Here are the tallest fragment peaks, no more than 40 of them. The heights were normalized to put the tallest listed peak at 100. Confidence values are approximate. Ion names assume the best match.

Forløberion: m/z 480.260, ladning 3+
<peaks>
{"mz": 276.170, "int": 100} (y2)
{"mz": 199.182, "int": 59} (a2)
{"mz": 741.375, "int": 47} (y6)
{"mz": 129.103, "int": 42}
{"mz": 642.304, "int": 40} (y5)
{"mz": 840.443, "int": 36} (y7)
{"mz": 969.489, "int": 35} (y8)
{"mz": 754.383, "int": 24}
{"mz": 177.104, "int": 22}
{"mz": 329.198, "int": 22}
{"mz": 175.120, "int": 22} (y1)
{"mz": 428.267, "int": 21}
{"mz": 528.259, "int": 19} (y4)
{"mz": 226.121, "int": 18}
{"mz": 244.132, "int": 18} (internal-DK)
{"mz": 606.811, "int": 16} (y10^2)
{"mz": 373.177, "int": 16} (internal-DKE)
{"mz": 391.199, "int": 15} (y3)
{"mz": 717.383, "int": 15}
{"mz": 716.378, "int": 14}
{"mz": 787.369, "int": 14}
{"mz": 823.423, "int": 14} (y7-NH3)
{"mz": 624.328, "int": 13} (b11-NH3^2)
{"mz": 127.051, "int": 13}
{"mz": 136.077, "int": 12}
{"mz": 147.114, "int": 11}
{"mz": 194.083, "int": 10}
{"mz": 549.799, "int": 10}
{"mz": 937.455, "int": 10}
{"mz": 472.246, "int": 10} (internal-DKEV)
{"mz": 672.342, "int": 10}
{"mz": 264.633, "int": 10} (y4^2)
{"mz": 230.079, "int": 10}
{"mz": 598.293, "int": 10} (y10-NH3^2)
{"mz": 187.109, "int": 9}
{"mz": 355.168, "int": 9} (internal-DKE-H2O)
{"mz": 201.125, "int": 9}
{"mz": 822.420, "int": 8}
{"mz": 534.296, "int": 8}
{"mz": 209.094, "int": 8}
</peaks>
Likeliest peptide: LIDKEVVNHDTR
P(correct): 0.99
Elemental formula: C61H103N19O21
Calculated monoisotopic mass: 1437.7576 Da
Intensity explained: 60%
Cleavages seen: 9 of 11
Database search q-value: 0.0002
Precursor neutral mass: 1437.758 Da

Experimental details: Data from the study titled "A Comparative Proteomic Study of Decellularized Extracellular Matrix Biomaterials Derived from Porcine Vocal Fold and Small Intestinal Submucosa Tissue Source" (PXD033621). Species sampled: Sus scrofa. Sample details: material: small intestinal submucosa; treatment: decellularized (commercial). Digestion: trypsin. Measurements were performed with Orbitrap Fusion as the instrument.